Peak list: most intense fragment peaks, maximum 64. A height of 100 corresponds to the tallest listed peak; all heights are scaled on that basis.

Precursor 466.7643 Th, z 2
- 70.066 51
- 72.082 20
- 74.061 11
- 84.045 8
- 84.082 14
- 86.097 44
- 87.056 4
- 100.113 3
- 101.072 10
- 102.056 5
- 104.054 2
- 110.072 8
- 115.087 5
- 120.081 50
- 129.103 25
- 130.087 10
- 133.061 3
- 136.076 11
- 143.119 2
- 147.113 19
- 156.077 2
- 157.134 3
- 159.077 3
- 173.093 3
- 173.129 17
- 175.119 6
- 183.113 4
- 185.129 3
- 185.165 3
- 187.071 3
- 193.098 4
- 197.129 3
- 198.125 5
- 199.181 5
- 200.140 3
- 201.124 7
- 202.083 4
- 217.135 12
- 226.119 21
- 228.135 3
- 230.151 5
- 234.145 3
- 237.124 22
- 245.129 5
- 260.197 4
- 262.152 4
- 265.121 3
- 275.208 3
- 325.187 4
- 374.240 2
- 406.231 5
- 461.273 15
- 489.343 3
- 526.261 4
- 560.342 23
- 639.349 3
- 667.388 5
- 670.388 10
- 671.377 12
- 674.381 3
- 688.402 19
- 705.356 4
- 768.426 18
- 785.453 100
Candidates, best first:
* FPQVSNIK: firm, 99%
Modifications: none; Share of listed intensity explained: 75%; Cleavages seen: 7 of 7; Protein match: 5'-nucleotidase (SMACR_07294, A0A8S8ZNS7); Organism: Sordaria macrospora; Order not fixed by the main ion series: none
Explained peaks:
785.453 y7
70.066 immonium P
120.081 immonium F
86.097 immonium L/I
129.103 y1-H2O
560.342 y5
226.119 int PQ
72.082 immonium V
688.402 y6
147.113 y1
768.426 y7-NH3
461.273 y4
84.082 immonium K-NH3
217.135 a2
671.377 y6-NH3
670.388 y6-H2O
101.072 immonium Q
130.087 y1-NH3
84.045 immonium Q-NH3
245.129 b2
198.125 int PQ-CO
325.187 int PQV
87.056 immonium N
202.083 int SN
526.261 int PQVSN
260.197 y2
200.140 int QV-CO
639.349 int PQVSNI
228.135 int QV
374.240 y3

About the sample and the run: The sample analysed here came from Sordaria macrospora. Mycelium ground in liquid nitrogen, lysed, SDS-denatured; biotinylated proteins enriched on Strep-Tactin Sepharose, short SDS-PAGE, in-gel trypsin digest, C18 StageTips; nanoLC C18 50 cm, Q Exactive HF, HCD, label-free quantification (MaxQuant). Conditions of this sample: material: mycelium; medium: Sordaria Westergaard's medium with 50 nM biotin and 40 mg/L arginine; time: 4 days growth; treatment: biotin boost 10 µM, 30 min; extract: biotin affinity purification (Strep-Tactin). The protease here was trypsin. Measurements were performed with Q Exactive HF as the instrument. Fragment m/z values are singly charged equivalents where a charge could be assigned, and as recorded otherwise.